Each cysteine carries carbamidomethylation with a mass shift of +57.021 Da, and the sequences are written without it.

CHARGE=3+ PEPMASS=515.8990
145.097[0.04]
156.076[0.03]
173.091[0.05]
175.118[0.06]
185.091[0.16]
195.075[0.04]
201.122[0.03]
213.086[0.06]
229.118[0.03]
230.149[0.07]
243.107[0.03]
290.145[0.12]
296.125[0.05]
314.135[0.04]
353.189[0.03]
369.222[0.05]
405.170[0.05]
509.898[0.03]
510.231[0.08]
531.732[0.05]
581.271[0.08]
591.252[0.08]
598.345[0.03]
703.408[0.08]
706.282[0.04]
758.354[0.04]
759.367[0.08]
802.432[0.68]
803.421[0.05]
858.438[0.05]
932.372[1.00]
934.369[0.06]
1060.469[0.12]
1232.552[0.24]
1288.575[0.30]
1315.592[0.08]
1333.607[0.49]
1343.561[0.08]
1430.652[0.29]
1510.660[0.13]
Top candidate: DPTATKPEDWDDR (99%)
PTMs: none | Theoretical neutral mass: 1544.6743 Da | Mass error: +0.6 ppm | Intensity explained: 61% | Cleavages seen: 10 of 12 | Measured neutral mass: 1544.675 Da
What each peak is: 175.12 -> y1+; 290.15 -> y2+; 405.17 -> y3+; 591.25 -> y4+; 296.13 -> y4++; 706.28 -> y5+; 932.37 -> y7+; 1060.47 -> y8+; 1232.55 -> y10+; 1333.61 -> y11+; 1430.65 -> y12+; 213.09 -> b2+; 314.14 -> b3+; 1315.59 -> y11-H2O+; 195.08 -> b2-H2O+; 185.09 -> a2+; 509.90 -> p-H2O+++; 145.10 -> internal-TA-CO; 173.09 -> internal-TA; 230.15 -> internal-TK

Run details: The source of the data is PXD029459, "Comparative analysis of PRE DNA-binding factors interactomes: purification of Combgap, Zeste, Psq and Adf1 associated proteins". The sample was sourced from Drosophila melanogaster. Sample conditions: strain: S2 cells; material: nuclear extract; extract: immunoprecipitation eluate. The proteins underwent trypsin digestion. Instrument used: Orbitrap Fusion Lumos.